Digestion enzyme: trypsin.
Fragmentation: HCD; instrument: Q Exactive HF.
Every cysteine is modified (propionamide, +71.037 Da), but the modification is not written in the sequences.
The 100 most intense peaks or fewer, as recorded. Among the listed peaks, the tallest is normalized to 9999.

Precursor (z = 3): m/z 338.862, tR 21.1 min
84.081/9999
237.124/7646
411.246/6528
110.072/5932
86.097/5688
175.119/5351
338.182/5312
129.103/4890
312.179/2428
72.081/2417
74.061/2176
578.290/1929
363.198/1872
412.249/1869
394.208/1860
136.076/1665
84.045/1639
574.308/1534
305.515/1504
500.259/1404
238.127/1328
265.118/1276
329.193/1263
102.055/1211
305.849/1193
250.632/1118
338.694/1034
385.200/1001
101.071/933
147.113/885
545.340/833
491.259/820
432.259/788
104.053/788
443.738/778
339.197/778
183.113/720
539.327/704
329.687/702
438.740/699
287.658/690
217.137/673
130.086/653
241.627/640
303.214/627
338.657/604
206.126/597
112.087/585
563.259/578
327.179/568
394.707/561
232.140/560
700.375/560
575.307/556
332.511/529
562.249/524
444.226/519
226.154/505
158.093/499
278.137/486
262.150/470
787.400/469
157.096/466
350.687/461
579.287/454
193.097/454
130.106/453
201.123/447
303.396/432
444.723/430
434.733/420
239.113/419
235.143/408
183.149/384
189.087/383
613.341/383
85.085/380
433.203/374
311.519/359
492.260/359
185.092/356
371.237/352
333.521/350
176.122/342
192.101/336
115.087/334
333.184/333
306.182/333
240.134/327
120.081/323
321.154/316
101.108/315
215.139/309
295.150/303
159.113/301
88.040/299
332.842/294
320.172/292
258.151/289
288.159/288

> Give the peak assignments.
72.081	Imm-V
74.061	Imm-T
84.081	Imm-K-17
85.085	Imm-K-17 isotope
86.097	Imm-L/I
101.108	a1
110.072	Imm-H
112.087	Imm-R-17
158.093	y1-17
175.119	y1
176.122	y1 isotope
241.627	y4-18^2+
250.632	y4^2+
262.150	y2
320.172	int(SLH-18)
333.184	prec-17^3+
333.521	prec-17^3+ isotope
338.182	int(SLH)
350.687	y6^2+
363.198	y3
385.200	y7-18^2+
394.208	y7^2+
394.707	y7^2+ isotope
434.733	y8-18^2+
443.738	y8^2+
500.259	y4
613.341	y5
700.375	y6
787.400	y7

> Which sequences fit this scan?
{"KVSSLHTSR": "99%"}

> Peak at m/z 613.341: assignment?
That's y5 at m/z 613.341, in other words the last 5 residues (LHTSR), charge 1+.

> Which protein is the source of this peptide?
Cytoplasmic dynein 2 intermediate chain 1 (DYNC2I1, Q8WVS4), residues 643 to 651.

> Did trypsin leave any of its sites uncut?
Yes: after K1 (1 in all).